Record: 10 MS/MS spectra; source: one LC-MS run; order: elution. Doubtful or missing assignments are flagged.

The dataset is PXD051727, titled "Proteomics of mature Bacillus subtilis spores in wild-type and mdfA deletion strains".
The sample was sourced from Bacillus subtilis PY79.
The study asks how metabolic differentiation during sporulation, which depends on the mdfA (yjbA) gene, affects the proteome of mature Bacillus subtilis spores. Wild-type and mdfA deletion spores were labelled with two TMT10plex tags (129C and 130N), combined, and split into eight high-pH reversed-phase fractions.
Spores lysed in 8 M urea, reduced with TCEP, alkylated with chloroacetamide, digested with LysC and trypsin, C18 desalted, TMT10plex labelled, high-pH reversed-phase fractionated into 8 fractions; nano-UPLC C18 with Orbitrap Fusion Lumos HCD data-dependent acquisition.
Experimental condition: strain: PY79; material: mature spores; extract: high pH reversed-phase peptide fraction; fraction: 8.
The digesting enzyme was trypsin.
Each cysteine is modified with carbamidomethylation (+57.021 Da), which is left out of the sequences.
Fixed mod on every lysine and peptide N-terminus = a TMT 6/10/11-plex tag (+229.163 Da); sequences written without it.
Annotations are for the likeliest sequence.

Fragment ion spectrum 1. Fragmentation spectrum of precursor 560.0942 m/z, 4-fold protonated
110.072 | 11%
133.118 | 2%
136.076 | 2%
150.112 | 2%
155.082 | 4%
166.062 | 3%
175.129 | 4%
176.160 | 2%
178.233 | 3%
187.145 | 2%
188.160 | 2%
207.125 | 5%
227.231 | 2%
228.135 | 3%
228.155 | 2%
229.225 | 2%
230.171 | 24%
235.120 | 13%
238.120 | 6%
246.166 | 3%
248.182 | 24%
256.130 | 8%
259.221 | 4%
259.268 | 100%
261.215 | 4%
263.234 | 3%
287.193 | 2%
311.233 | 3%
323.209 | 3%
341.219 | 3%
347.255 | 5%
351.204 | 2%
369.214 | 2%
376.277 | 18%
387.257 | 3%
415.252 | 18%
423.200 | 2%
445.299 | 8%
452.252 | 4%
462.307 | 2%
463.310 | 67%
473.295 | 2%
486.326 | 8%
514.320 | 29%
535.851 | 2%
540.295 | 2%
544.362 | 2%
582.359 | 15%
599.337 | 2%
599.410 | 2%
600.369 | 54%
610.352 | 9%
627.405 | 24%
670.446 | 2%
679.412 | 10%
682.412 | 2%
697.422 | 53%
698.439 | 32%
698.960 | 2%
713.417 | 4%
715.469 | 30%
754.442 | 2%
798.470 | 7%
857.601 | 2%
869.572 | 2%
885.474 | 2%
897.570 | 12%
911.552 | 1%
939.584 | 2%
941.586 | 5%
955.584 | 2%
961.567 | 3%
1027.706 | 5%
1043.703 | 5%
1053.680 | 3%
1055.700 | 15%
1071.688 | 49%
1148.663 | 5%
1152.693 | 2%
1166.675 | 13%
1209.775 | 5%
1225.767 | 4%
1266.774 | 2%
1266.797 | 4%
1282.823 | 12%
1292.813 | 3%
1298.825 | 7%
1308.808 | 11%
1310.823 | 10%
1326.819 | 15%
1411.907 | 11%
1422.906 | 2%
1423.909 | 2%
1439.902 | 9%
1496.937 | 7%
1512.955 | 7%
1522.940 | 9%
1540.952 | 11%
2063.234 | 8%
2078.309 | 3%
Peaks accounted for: y2 at 463.310; y3 at 600.369; y4 at 697.422; b5 at 698.439; b3 at 514.320; intact tag at 230.171; b4 at 627.405; b2 at 415.252; y1 at 376.277; b9 at 1326.819; y3-18 at 582.359; b6 at 1055.700; int PH at 235.120; b9-18 at 1308.808; immonium H at 110.072; b11 at 1540.952; a10 at 1411.907; y4-18 at 679.412; b11-18 at 1522.940; b10 at 1439.902; a3 at 486.326; y2-18 at 445.299; y5 at 798.470; a11 at 1512.955; a9 at 1298.825; a6 at 1027.706; int PH-28 at 207.125; b8 at 1225.767; int QVL at 341.219; a2 at 387.257; int QV at 228.135; a5 at 670.446; a4 at 599.410; b1 at 287.193; int TPHS at 423.200; y6 at 911.552
ID: GQVLAKP(+15.99)GTITPHSK (prob. 0.70)

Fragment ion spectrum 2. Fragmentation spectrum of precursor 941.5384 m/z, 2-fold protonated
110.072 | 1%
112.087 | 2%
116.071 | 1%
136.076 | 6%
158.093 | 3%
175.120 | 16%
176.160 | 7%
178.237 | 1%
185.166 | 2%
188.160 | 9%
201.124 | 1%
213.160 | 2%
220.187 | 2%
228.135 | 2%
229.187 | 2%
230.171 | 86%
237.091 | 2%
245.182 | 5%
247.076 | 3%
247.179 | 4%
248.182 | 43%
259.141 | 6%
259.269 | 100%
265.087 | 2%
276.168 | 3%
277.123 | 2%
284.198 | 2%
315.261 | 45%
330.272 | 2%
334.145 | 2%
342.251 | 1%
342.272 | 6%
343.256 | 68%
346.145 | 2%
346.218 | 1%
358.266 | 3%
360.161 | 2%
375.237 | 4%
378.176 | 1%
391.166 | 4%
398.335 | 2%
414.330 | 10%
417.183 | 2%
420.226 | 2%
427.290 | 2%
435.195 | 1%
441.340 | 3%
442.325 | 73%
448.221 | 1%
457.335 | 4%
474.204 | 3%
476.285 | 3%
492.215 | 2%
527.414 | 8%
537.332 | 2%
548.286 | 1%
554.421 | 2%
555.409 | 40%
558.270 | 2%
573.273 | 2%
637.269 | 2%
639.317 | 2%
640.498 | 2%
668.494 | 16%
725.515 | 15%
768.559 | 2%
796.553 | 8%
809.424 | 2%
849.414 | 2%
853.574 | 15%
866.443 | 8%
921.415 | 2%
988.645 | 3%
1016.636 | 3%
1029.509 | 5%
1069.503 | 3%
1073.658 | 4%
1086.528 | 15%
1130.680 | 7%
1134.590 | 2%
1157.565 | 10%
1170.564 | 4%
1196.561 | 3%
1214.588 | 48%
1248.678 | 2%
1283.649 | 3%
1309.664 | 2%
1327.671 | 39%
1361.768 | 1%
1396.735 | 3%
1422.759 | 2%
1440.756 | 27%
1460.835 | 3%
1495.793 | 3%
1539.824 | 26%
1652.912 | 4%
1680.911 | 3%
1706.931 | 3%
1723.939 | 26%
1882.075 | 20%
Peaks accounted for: intact tag at 230.171; b2 at 442.325; b1 at 343.256; y12 at 1214.588; a1 at 315.261; b3 at 555.409; y13 at 1327.671; y14 at 1440.756; y15 at 1539.824; precursor at 1882.075; y1 at 175.120; b4 at 668.494; b7 at 853.574; b5 at 725.515; y10 at 1086.528; a2 at 414.330; y11 at 1157.565; y8 at 866.443; b6 at 796.553; a3 at 527.414; b10 at 1130.680; immonium Y at 136.076; y2-17 at 259.141; y9 at 1029.509; y3 at 375.237; b9 at 1073.658; int GGLM(+31.99) at 391.166; y1-17 at 158.093; b8 at 1016.636; a8 at 988.645; y4 at 476.285; int M(+31.99)T-18 at 247.076; y2 at 276.168; y10-17 at 1069.503; int VI-28 at 185.166; y8-17 at 849.414; a6 at 768.559; int GLM(+31.99) at 334.145; int GGL at 228.135; int ILG at 284.198; int VI at 213.160; y5 at 639.317; y13-18 at 1309.664; y7 at 809.424; int M(+31.99)T-28 at 237.091; immonium R-17 at 112.087; a4 at 640.498; int M(+31.99)T at 265.087; int LM(+31.99) at 277.123; y14-18 at 1422.759; int GLM(+31.99)T at 435.195; int TV at 201.124
ID: IVILGAGYGGLM(+31.99)TVTR (prob. 0.90)
Modified residues: dioxidation on M12; Error: +1.4 ppm; Protein's organism: Bacillus subtilis; Residues whose order the peaks leave open: none

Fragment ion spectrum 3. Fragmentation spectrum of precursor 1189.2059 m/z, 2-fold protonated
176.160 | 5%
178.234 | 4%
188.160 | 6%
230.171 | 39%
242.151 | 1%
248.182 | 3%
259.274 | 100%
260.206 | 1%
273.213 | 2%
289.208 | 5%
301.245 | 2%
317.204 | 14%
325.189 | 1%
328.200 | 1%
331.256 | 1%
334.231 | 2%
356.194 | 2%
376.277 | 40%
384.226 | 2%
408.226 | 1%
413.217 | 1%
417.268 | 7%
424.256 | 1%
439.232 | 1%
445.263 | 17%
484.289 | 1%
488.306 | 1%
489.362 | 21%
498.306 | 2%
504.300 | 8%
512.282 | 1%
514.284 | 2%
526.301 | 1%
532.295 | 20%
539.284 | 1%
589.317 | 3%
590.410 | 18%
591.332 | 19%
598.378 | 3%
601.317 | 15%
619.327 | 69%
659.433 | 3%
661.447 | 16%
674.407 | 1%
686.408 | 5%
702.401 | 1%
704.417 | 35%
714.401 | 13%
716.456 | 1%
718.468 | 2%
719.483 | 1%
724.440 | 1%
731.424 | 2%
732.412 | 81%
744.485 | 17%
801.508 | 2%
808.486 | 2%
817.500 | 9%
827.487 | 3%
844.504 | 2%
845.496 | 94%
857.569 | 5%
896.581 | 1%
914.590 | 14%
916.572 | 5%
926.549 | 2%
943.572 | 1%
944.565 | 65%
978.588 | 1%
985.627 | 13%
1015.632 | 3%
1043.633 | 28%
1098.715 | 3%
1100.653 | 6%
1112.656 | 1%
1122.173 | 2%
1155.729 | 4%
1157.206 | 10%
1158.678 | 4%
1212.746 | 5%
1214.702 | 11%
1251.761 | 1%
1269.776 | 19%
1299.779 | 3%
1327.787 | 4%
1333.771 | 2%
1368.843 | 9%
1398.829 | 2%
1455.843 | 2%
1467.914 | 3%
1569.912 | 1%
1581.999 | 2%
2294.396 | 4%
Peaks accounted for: b6 at 845.496; b5 at 732.412; b4 at 619.327; b7 at 944.565; y1 at 376.277; intact tag at 230.171; a5 at 704.417; b8 at 1043.633; y2 at 489.362; b3 at 532.295; y12-64 at 1269.776; a4 at 591.332; y3 at 590.410; y5-64 at 744.485; b2 at 445.263; y4 at 661.447; b4-18 at 601.317; y7-64 at 914.590; b1 at 317.204; b5-18 at 714.401; y8-64 at 985.627; b11 at 1214.702; a6 at 817.500; y13-64 at 1368.843; a3 at 504.300; a2 at 417.268; b9 at 1100.653; a1 at 289.208; y6-64 at 857.569; a7 at 916.572; b12 at 1327.787; y10-64 at 1155.729; b6-18 at 827.487; y14-64 at 1467.914; y9-64 at 1098.715; a8 at 1015.632; b13 at 1398.829; b7-18 at 926.549; b3-18 at 514.284; b14 at 1455.843; y5 at 808.486; y12 at 1333.771; y7 at 978.588; int GLA at 242.151
ID: SQSSIIVVGGGLAGLM(+15.99)ATIK selected as M+1 (prob. 0.99)
Modified residues: oxidation on M16; Protein's organism: Bacillus subtilis; Residues whose order the peaks leave open: none

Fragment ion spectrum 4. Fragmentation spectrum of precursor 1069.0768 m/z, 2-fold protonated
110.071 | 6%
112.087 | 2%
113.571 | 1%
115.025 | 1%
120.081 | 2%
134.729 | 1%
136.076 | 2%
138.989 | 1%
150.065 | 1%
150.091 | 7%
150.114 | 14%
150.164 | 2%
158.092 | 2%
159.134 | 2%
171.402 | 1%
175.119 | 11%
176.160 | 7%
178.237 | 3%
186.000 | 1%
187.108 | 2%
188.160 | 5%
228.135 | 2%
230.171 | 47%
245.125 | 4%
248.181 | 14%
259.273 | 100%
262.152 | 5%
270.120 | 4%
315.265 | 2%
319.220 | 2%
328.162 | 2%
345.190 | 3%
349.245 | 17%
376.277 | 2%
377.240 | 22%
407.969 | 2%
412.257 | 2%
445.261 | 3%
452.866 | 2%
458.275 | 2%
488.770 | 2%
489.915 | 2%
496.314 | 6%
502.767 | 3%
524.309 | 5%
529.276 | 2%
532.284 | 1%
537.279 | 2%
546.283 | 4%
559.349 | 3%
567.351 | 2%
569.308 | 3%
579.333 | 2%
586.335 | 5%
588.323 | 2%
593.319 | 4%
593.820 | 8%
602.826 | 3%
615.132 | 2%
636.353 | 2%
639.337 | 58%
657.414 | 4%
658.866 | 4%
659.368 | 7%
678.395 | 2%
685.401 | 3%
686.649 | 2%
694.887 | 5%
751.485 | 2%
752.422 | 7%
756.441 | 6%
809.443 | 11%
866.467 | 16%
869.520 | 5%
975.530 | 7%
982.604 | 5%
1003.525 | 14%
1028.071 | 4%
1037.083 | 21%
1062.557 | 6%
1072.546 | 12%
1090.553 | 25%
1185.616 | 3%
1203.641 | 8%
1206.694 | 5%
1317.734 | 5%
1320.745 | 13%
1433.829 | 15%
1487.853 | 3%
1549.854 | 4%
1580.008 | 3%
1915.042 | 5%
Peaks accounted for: b3 at 639.337; intact tag at 230.171; b8 at 1090.553; b1 at 377.240; a1 at 349.245; b6 at 866.467; y14-64 at 1433.829; b7 at 1003.525; y13-64 at 1320.745; b8-18 at 1072.546; b5 at 809.443; y1 at 175.119; b9 at 1203.641; b9-18^2 isotope at 593.820; a7 at 975.530; b10^2 isotope at 659.368; b4 at 752.422; y7-64 at 756.441; immonium H at 110.071; a8 at 1062.557; a2 at 496.314; b2 at 524.309; y11-64 at 1206.694; y8-64 at 869.520; y2 at 262.152; y9-64 at 982.604; y5-64 at 586.335; y2-17 at 245.125; b9-18^2 at 593.319; b10^2 at 658.866; y6-64 at 685.401; y3-64 at 345.190; immonium F at 120.081; int LAVQ at 412.257; immonium R-17 at 112.087; y4-64 at 458.275; y1-17 at 158.092; int LGG at 228.135
ID: FFDLGGHSLLAVQLM(+15.99)SR selected as M+1 (prob. 0.95)
Modified residues: oxidation on M15; Protein's organism: Bacillus subtilis; Residues whose order the peaks leave open: A11-M15

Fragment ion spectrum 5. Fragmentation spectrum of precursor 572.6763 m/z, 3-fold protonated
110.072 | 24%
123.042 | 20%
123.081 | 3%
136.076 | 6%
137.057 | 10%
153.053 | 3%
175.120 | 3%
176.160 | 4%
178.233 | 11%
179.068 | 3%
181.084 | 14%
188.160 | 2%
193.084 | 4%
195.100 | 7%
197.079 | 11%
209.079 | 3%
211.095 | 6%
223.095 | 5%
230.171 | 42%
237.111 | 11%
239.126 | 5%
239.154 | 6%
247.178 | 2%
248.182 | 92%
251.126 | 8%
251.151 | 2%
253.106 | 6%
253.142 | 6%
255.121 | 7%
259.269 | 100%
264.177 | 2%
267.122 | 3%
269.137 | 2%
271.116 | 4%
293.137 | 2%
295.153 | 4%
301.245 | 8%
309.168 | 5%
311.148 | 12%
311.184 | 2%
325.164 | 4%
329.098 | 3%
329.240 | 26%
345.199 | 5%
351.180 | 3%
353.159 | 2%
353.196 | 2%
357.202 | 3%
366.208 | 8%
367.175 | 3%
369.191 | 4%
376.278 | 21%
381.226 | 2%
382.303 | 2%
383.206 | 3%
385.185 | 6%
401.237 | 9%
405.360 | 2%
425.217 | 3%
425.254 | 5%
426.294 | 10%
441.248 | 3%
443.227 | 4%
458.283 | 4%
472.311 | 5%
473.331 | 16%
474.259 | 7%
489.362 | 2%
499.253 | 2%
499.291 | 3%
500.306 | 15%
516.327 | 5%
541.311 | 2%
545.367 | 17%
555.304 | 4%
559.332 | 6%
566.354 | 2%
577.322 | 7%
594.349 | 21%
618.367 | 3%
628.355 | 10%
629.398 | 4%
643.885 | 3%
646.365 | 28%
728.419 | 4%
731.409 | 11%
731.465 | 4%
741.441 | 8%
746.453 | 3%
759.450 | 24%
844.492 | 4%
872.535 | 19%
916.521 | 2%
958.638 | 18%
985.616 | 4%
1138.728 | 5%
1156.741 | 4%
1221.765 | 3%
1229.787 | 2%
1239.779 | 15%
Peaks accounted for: intact tag at 230.171; b4 at 646.365; b5 at 759.450; immonium H at 110.072; y1 at 376.278; y2 at 594.349; b6 at 872.535; y3 at 731.409; b4-18 at 628.355; y3^2 at 366.208; b5-18 at 741.441; y2-17 at 577.322; b3 at 559.332; b1 at 345.199; b7 at 985.616; y4 at 844.492; b2 at 458.283; a4 at 618.367
ID: DLTSILLHW(+31.99)K (prob. 0.90)
Modified residues: dioxidation on W9; Error: +2.7 ppm; Protein's organism: Bacillus subtilis; Residues whose order the peaks leave open: none

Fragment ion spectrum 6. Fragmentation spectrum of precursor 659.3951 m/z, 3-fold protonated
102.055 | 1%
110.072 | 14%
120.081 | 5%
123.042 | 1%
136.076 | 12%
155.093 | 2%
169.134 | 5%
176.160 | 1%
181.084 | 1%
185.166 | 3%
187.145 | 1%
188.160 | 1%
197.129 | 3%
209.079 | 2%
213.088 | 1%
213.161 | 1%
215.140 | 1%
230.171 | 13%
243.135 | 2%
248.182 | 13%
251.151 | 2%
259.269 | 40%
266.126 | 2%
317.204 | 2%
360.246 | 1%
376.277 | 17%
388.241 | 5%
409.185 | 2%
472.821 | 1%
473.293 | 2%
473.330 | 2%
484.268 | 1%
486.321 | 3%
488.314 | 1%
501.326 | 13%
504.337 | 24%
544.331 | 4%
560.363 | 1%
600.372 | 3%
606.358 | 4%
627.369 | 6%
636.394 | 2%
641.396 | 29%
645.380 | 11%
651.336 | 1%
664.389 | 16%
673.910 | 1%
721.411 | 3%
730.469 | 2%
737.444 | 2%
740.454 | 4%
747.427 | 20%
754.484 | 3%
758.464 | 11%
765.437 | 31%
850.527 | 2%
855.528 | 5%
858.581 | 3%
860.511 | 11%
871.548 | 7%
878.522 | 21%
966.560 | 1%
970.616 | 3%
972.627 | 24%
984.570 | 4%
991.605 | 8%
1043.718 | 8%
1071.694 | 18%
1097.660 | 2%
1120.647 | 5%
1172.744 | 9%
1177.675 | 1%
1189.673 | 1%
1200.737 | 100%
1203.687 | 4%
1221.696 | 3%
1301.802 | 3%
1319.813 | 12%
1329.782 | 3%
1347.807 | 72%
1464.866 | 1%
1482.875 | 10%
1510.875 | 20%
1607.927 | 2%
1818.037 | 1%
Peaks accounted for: b5 at 765.437; y3 at 641.396; y2 at 504.337; b6 at 878.522; b5-18 at 747.427; y1 at 376.277; b4 at 664.389; immonium H at 110.072; b3 at 501.326; intact tag at 230.171; immonium Y at 136.076; b6-18 at 860.511; b7 at 991.605; b8 at 1120.647; y5 at 855.528; b2 at 388.241; y6 at 984.570; b9-18 at 1203.687; y4 at 754.484; b9 at 1221.696; a6 at 850.527; a3 at 473.330; a5 at 737.444; y7 at 1097.660; a4 at 636.394; b1 at 317.204; y6-18 at 966.560; immonium E at 102.055; a2 at 360.246
ID: SALYTLLETLHQK selected as M+1 (prob. 0.99)
Modified residues: only the fixed ones; Protein's organism: Bacillus subtilis; Residues whose order the peaks leave open: none

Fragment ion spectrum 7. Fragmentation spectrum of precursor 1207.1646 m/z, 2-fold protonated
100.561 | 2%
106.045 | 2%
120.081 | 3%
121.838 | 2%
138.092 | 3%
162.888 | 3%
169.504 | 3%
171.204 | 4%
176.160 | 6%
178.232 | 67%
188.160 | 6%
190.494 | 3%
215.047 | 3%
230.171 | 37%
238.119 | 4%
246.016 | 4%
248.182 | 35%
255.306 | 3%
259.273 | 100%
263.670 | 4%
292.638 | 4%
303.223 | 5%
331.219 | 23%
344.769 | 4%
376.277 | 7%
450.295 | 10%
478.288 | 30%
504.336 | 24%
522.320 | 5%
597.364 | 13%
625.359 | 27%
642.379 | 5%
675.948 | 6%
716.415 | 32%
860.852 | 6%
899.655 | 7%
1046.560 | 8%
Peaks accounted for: intact tag at 230.171; y4 at 716.415; b2 at 478.288; b3 at 625.359; y2 at 504.336; b1 at 331.219; a3 at 597.364; a2 at 450.295; b8-18 at 1046.560; y1 at 376.277; a1 at 303.223; immonium F at 120.081
ID: TFFPSPGTITAFSLPDQK selected as M+1 (prob. 0.85)
Modified residues: only the fixed ones; Protein's organism: Bacillus subtilis; Residues whose order the peaks leave open: P4-L14, P15-D16

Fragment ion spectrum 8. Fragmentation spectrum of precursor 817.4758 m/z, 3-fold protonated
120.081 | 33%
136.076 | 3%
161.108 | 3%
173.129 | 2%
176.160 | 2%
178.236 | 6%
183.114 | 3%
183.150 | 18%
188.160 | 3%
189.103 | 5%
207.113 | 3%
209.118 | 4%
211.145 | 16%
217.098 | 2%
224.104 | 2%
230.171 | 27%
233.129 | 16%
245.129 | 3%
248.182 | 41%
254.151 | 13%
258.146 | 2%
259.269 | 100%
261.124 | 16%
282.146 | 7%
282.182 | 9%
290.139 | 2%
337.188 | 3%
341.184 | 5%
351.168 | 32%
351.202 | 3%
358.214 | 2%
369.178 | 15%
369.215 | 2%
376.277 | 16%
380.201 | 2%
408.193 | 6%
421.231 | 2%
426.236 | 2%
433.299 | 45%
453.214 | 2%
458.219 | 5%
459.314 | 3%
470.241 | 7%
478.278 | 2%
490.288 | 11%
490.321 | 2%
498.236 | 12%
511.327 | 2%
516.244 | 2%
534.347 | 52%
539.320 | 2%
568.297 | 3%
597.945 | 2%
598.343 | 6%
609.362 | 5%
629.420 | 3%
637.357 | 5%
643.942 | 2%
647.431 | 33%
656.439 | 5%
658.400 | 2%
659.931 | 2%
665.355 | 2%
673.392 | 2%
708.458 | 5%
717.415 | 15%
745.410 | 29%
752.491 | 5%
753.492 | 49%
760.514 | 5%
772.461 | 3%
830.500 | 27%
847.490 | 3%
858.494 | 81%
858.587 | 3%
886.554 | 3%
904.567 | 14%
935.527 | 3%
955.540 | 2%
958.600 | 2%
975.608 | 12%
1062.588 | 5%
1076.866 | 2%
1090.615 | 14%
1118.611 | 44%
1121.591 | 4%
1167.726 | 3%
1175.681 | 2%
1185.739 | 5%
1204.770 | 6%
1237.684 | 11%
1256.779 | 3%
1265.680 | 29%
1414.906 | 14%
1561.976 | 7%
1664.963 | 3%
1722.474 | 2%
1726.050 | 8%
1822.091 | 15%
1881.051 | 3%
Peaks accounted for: b6 at 858.494; y3 at 534.347; y2 at 433.299; b8 at 1118.611; y4 at 647.431; immonium F at 120.081; b5 at 745.410; b9 at 1265.680; intact tag at 230.171; a6 at 830.500; y1 at 376.277; a5 at 717.415; y7 at 904.567; a8 at 1090.615; y8 at 975.608; a9 at 1237.684; int PLA at 282.182; b4 at 598.343; int PYF at 408.193; y10 at 1185.739; y5 at 760.514; y10-18 at 1167.726; y4-18 at 629.420; immonium Y at 136.076; y7-18 at 886.554; int PLASGL at 539.320; int PLAS at 369.215; y11-17^2 at 658.400; int GIS at 258.146; b7 at 955.540; int PLASG at 426.236; int FIP at 358.214
ID: Q(-17.03)GISFIPYFPLASGLLTGK (prob. 0.70)

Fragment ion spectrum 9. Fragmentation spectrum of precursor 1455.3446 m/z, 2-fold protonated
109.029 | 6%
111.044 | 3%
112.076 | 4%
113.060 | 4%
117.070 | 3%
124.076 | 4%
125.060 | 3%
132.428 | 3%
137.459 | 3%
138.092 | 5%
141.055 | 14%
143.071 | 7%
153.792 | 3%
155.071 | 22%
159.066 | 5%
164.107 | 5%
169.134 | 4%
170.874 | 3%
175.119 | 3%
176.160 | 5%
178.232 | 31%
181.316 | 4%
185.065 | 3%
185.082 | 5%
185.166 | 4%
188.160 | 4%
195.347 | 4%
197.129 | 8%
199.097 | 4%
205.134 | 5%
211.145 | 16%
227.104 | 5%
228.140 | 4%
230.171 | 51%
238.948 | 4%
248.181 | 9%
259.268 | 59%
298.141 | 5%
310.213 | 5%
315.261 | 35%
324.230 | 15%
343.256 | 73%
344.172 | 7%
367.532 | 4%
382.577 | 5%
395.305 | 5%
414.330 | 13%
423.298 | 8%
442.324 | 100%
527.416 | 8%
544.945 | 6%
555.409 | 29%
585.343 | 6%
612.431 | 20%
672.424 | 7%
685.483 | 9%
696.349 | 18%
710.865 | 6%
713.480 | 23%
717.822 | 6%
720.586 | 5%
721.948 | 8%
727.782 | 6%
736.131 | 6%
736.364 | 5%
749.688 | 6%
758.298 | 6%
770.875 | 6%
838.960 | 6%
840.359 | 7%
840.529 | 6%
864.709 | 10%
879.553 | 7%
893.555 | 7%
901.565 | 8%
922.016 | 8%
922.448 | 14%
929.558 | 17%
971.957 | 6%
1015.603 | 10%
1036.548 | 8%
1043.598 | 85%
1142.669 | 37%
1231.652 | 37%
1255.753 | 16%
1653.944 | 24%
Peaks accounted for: b2 at 442.324; b8 at 1043.598; b1 at 343.256; intact tag at 230.171; y10 at 1231.652; b9 at 1142.669; a1 at 315.261; b3 at 555.409; y14 at 1653.944; b5 at 713.480; b4 at 612.431; y5 at 696.349; b7 at 929.558; b10 at 1255.753; int IP at 211.145; int IPL at 324.230; y7 at 922.448; a2 at 414.330; a8 at 1015.603; a5 at 685.483; a3 at 527.416; int VIPL at 423.298; a7 at 901.565; int VP at 197.129; y2-17 at 344.172; int PEA at 298.141; int VIP at 310.213; int PE at 227.104; int VP-28 at 169.134; y1 at 175.119
ID: LVIGTSENVIPLIVPVLPEATYWR selected as M+1 (prob. 0.99)
Modified residues: only the fixed ones; Protein's organism: Bacillus subtilis; Residues whose order the peaks leave open: S6-E7, P11-V14, P15-L17, P18-E19, A20-W23

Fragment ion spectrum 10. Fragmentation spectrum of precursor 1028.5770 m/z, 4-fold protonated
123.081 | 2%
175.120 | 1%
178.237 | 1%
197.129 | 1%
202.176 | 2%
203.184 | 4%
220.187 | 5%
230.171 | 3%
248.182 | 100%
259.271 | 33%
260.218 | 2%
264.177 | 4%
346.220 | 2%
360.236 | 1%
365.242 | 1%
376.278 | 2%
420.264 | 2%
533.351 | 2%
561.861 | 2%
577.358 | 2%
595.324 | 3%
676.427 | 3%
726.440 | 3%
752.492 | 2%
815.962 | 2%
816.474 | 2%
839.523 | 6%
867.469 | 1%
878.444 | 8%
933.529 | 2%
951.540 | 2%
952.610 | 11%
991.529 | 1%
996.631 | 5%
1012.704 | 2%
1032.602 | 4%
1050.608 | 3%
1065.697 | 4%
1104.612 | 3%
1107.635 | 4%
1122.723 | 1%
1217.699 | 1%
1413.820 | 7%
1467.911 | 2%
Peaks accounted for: y8 at 878.444; y13 at 1413.820; b8-18 at 1032.602; b9 at 1107.635; intact tag at 230.171; b8 at 1050.608; y5 at 595.324; y10 at 1104.612; b4 at 676.427; b7-18 at 933.529; b7 at 951.540; b3 at 577.358; y1 at 175.120; y9 at 991.529; y11 at 1217.699
ID: IYAVSTSVGPGAANLVAAAGTALANNIPVLLIPADTFATR selected as M+1 (prob. 0.80)